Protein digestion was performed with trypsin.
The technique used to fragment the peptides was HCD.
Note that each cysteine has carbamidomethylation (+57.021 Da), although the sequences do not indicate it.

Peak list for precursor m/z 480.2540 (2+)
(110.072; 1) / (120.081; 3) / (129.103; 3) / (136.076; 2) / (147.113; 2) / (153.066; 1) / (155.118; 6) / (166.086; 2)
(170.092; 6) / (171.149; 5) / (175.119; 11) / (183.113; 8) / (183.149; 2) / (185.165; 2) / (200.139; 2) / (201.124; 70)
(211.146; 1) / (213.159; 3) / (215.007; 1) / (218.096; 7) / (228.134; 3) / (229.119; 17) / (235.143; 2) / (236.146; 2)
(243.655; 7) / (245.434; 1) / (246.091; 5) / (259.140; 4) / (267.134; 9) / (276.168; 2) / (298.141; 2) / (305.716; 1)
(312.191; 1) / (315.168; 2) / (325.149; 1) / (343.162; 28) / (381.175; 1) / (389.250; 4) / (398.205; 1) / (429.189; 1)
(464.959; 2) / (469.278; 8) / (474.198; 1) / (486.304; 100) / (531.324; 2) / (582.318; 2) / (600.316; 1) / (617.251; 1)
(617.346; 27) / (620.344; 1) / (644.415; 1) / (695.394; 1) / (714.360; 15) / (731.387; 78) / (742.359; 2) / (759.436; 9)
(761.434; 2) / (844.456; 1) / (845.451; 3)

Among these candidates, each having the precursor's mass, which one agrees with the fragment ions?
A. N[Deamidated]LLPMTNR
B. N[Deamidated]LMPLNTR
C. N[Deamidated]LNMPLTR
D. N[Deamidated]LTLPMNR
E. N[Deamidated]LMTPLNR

Candidate C, N[Deamidated]LNMPLTR. b and y ions matched: 4 for A, 5 for B, 11 for C, 4 for D and 4 for E.

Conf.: 99%
What each peak is: 175.119 y1; 183.149 internal PL-28; 200.139 internal LN-28; 201.124 a2; 211.146 internal PL; 218.096 internal NM-28; 228.134 internal LN; 229.119 b2; 235.143 y4-17^2+; 243.655 y4^2+; 246.091 internal NM; 259.140 y2-17; 276.168 y2; 312.191 internal PLT; 315.168 a3; 325.149 b3-18; 343.162 b3; 389.250 y3; 469.278 y4-17; 474.198 b4; 486.304 y4; 600.316 y5-17; 617.346 y5; 714.360 y6-17; 731.387 y6; 844.456 y7